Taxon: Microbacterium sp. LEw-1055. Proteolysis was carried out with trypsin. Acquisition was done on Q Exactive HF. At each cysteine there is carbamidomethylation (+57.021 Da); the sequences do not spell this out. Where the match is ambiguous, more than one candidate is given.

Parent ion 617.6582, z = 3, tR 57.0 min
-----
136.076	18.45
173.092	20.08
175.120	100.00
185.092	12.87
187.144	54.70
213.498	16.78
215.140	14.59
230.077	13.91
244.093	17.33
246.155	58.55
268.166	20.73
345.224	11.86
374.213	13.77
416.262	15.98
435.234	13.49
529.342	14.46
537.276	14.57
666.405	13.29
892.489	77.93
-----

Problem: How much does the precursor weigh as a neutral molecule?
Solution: The calculation (m/z − 1.00728) × 3 returns 1849.953 Da.

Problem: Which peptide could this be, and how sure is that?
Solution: ATLTTIDNEPEHLAVAR
Assignment confidence: 99%
Other possibilities: nothing close

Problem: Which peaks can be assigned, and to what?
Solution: 175.12 = y1; 246.16 = y2; 345.22 = y3; 416.26 = y4; 529.34 = y5; 666.41 = y6; 892.49 = y8; 173.09 = b2; 268.17 = b3-H2O; 187.14 = int. TL-CO; 215.14 = int. TL; 230.08 = int. DN; 244.09 = int. NE